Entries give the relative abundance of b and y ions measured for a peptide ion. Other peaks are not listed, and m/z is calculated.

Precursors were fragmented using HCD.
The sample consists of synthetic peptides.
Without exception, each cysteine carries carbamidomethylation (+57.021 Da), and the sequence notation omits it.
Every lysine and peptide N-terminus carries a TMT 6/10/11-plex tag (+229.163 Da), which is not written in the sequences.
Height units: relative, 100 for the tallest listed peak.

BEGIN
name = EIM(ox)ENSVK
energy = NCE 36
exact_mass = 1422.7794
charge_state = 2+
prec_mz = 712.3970
M/Z;Abundance;assignment
359.21;100.0;b1
376.28;86.0;y1
472.30;58.0;b2
475.34;24.0;y2
562.38;25.0;y3
619.33;9.0;b3
676.42;39.0;y4
748.37;8.0;b4
805.46;31.0;y5
862.42;7.0;b5
949.45;10.0;b6
952.50;10.0;y6
1048.52;8.0;b7
1065.58;7.0;y7
END

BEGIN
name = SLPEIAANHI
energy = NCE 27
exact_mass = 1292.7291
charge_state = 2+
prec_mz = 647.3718
M/Z;Abundance;assignment
269.16;50.0;y2
317.20;4.0;b1
383.20;19.0;y3
384.21;2.0;y7^2
430.29;16.0;b2
454.24;11.0;y4
525.28;8.0;y5
581.82;100.0;b9^2
638.36;74.0;y6
656.38;17.0;b4
769.47;15.0;b5
840.50;15.0;b6
864.46;7.0;y8
911.54;25.0;b7
977.54;1.0;y9
1025.58;55.0;b8
END

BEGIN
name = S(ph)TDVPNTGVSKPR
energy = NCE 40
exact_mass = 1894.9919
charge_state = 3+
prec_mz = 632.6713
M/Z;Abundance;assignment
175.12;26.0;y1
272.17;32.0;y2
315.22;4.0;y3^2
358.73;6.0;y4^2
397.17;12.0;b1
408.27;4.0;y5^2
436.78;9.0;y6^2
487.30;14.0;y7^2
544.32;5.0;y8^2
592.85;100.0;y9^2
613.24;38.0;b3
629.43;4.0;y3
642.39;49.0;y10^2
712.31;33.0;b4
716.46;19.0;y4
750.42;3.0;y12^2
815.53;6.0;y5
872.55;19.0;y6
973.60;11.0;y7
1087.64;11.0;y8
1184.69;35.0;y9
END

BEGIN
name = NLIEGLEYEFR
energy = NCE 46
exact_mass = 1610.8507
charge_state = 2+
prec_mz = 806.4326
M/Z;Abundance;assignment
175.12;54.0;y1
322.19;59.0;y2
344.21;100.0;b1
451.23;5.0;y3
457.30;63.0;b2
570.38;29.0;b3
614.29;17.0;y4
699.42;21.0;b4
743.34;3.0;y5
756.45;43.0;b5
856.42;1.0;y6
869.53;12.0;b6
913.44;14.0;y7
998.57;9.0;b7
1042.48;4.0;y8
1155.57;3.0;y9
1268.65;2.0;y10
END

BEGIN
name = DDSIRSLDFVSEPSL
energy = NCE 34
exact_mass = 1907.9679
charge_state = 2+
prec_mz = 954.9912
M/Z;Abundance;assignment
219.13;21.0;y2
316.19;75.0;y3
345.20;16.0;b1
460.22;23.0;b2
547.26;5.0;b3
566.30;100.0;b8^2
639.83;19.0;b9^2
660.34;7.0;b4
689.36;24.0;b10^2
732.88;24.0;b11^2
797.40;73.0;b12^2
816.44;4.0;b5
845.93;16.0;b13^2
889.44;10.0;b14^2
1131.58;20.0;b8
1278.65;5.0;b9
1377.72;4.0;b10
1449.76;5.0;y13
1464.75;5.0;b11
1564.79;4.0;y14
1593.80;16.0;b12
END

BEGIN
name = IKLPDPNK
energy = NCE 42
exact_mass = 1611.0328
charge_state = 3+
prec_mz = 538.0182
M/Z;Abundance;assignment
294.19;2.0;y3^2
343.25;14.0;b1
350.76;27.0;b2^2
376.28;25.0;y1
407.30;19.0;b3^2
455.83;1.0;b4^2
490.32;14.0;y2
513.34;77.0;b5^2
587.37;100.0;y3
618.89;1.0;b7^2
635.40;3.0;y7^2
700.51;7.0;b2
702.40;3.0;y4
799.45;13.0;y5
813.60;2.0;b3
912.54;2.0;y6
1025.68;4.0;b5
END

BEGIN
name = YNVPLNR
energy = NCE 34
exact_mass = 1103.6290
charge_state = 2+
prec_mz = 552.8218
M/Z;Abundance;assignment
175.12;58.0;y1
289.16;4.0;y2
393.23;18.0;b1
402.25;2.0;y3
499.30;29.0;y4
507.28;45.0;b2
598.37;10.0;y5
606.34;100.0;b3
703.40;4.0;b4
712.41;23.0;y6
816.48;23.0;b5
930.52;19.0;b6
END

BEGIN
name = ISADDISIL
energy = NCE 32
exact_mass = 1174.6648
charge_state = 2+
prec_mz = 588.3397
M/Z;Abundance;assignment
132.10;5.0;y1
245.19;16.0;y2
332.22;1.0;y3
343.25;7.0;b1
430.29;4.0;b2
501.32;6.0;b3
616.35;21.0;b4
731.38;100.0;b5
844.46;24.0;b6
931.49;62.0;b7
1044.58;3.0;b8
END

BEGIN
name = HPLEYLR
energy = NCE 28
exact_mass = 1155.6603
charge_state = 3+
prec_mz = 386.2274
M/Z;Abundance;assignment
175.12;14.0;y1
184.12;18.0;b1^2
232.64;9.0;b2^2
288.20;5.0;y2
289.19;6.0;b3^2
353.71;10.0;b4^2
367.23;100.0;b1
395.73;38.0;y6^2
435.24;2.0;b5^2
451.27;19.0;y3
464.28;2.0;b2
580.31;44.0;y4
693.39;18.0;y5
706.41;1.0;b4
790.45;4.0;y6
END

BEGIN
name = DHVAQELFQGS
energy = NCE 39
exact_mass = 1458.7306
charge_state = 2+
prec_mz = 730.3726
M/Z;Abundance;assignment
106.05;9.0;y1
291.13;4.0;y3
345.20;40.0;b1
390.71;81.0;b5^2
455.24;88.0;b6^2
482.26;100.0;b2
511.78;7.0;b7^2
581.32;53.0;b3
652.36;51.0;b4
780.42;18.0;b5
909.46;22.0;b6
1022.55;5.0;b7
END

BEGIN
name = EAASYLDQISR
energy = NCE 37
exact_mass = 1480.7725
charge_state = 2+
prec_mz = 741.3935
M/Z;Abundance;assignment
175.12;29.0;y1
262.15;7.0;y2
359.21;36.0;b1
375.24;4.0;y3
430.25;24.0;b2
501.29;23.0;b3
503.29;100.0;y4
588.32;37.0;b4
618.32;8.0;y5
731.40;5.0;y6
751.38;54.0;b5
864.47;22.0;b6
894.47;8.0;y7
979.49;80.0;b7
981.50;20.0;y8
1052.54;18.0;y9
1107.55;30.0;b8
1123.57;44.0;y10
1220.64;4.0;b9
1307.67;14.0;b10
END

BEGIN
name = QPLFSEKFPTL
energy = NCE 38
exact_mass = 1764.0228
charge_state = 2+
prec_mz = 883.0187
M/Z;Abundance;assignment
233.15;3.0;y2
358.23;100.0;b1
455.28;5.0;b2
477.27;3.0;y4
525.81;1.0;y7^2
568.37;10.0;b3
644.89;18.0;b7^2
715.43;7.0;b4
718.42;18.0;b8^2
766.95;1.0;b9^2
802.47;3.0;b5
817.47;3.0;b10^2
834.53;8.0;y5
963.57;3.0;y6
1050.60;13.0;y7
1197.67;5.0;y8
1288.77;1.0;b7
1310.76;1.0;y9
1407.81;14.0;y10
END

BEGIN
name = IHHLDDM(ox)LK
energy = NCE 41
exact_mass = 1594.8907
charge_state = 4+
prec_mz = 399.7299
M/Z;Abundance;assignment
240.66;2.0;b2^2
282.50;3.0;b5^3
309.19;36.0;b3^2
343.25;46.0;b1
365.73;7.0;b4^2
376.28;82.0;y1
423.25;31.0;b5^2
480.31;100.0;b2
480.76;28.0;b6^2
489.36;14.0;y2
617.37;13.0;b3
END